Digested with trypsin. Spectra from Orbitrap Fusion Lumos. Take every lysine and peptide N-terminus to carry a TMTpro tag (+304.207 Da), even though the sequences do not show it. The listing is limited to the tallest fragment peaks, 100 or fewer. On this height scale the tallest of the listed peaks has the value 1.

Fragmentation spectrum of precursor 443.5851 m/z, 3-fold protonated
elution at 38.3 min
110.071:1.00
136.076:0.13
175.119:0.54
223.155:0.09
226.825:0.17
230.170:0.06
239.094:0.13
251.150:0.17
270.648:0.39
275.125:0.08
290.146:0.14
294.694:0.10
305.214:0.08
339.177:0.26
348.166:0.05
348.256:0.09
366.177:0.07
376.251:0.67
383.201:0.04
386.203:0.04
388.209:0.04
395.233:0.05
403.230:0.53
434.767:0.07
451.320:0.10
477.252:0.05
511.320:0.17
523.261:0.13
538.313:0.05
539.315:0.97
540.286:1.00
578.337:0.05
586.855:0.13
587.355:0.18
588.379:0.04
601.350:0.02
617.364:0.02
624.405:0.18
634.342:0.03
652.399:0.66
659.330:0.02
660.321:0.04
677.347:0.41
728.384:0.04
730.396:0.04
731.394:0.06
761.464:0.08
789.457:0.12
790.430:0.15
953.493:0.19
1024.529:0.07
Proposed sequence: AYLHHLDR - 99%
PTMs: only the fixed ones | Matched intensity: 85% | Bonds covered: 7 of 7 | Neutral mass: 1327.733 Da
Marked peaks:
110.071: imm H
540.286: y4
539.315: b2
376.251: b1
652.399: b3
175.119: y1
403.230: y3
677.347: y5
270.648: y4^2+
339.177: y5^2+
953.493: y7
624.405: a3
251.150: int. LH
511.320: a2
790.430: y6
290.146: y2
136.076: imm Y
523.261: y4-NH3
789.457: b4
223.155: int. LH-CO
348.256: a1
761.464: a4
305.214: cleaved tag
275.125: int. HH
366.177: int. HLD
477.252: y7^2+
395.233: b4^2+
388.209: int. LHH
386.203: y3-NH3
660.321: y5-NH3
659.330: y5-H2O